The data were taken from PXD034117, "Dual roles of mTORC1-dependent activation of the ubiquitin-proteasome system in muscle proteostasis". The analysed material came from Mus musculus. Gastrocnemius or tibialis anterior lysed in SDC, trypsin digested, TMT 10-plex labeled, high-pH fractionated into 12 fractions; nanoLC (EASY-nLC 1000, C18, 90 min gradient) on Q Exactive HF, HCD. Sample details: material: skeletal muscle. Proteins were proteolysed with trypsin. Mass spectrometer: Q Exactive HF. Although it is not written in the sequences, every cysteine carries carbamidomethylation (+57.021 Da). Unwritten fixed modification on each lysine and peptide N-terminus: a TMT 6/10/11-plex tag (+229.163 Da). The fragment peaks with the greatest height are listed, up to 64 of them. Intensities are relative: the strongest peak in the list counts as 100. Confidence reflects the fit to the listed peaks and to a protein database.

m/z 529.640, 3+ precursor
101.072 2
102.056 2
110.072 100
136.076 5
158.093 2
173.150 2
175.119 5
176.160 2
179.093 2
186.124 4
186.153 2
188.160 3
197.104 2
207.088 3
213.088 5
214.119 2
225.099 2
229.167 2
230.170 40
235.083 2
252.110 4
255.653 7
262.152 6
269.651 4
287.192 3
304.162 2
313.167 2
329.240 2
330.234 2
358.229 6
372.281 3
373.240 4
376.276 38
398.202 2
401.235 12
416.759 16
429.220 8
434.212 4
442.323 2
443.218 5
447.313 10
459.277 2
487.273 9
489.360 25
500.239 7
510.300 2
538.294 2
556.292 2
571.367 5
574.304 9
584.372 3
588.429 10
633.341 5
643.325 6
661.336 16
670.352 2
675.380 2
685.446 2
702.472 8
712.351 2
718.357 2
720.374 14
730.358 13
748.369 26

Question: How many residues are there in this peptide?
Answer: It contains 10 residues.

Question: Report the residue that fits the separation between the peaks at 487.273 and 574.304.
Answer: That is a gap of 87.031, so it matches serine (S) (residue mass 87.032).

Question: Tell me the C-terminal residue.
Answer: It is lysine (K).

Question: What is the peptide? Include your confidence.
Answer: QESSSHNVIK [probable, 90%]

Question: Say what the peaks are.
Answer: imm Q 101.072, imm E 102.056, imm H 110.072, int NV-CO 186.124, int SH-CO 197.104, int SH-H2O 207.088, int NV 214.119, int SH 225.099, intact tag 230.170, int HN 252.110, a1+ 330.234, b1+ 358.229, y1+ 376.276, b6-H2O++ 434.212, b6++ 443.218, a2+ 459.277, b2+ 487.273, y2+ 489.360, b7++ 500.239, b3-H2O+ 556.292, b3+ 574.304, y3+ 588.429, a4+ 633.341, b4-H2O+ 643.325, b4+ 661.336, y4-NH3+ 685.446, y4+ 702.472, a5+ 720.374, b5-H2O+ 730.358, b5+ 748.369

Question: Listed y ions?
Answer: y1, y2, y3 and y4.

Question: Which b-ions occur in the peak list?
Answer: b1, b2, b3, b4, b5, b6 and b7.